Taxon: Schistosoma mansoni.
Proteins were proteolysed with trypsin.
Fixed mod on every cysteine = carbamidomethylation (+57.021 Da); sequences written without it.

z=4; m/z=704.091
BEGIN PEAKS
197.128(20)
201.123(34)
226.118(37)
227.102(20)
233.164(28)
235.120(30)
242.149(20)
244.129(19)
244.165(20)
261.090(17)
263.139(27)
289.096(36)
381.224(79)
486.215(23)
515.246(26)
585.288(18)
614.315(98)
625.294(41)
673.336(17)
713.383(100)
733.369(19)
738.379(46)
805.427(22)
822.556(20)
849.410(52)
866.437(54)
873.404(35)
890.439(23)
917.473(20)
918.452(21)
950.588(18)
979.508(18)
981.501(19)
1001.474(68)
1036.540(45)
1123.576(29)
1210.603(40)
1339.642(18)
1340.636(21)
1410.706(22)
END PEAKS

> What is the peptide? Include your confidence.
KPSSDVVCQVGSVMESSGIQIDEPHK
Confidence in the match: 99%

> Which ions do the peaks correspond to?
713.383 → b7
614.315 → b6
381.224 → y3
1001.474 → b9
866.437 → y7
849.410 → y7-NH3
738.379 → y6
1036.540 → y9
625.294 → y5
1210.603 → y11
226.118 → int. VGS-H2O
289.096 → int. CQ
235.120 → int. PH
1123.576 → y10
515.246 → b5
1340.636 → y12+i
242.149 → int. IQ
227.102 → int. EP
244.129 → int. VGS
1339.642 → y12
585.288 → int. PSSDVV
261.090 → int. ME

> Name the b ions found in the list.
b5, b6, b7 and b9.

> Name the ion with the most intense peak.
m/z: 713.383 | Ion: b7 | Description: the first 7 residues (KPSSDVV), charge 1+

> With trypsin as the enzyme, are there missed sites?
Zero.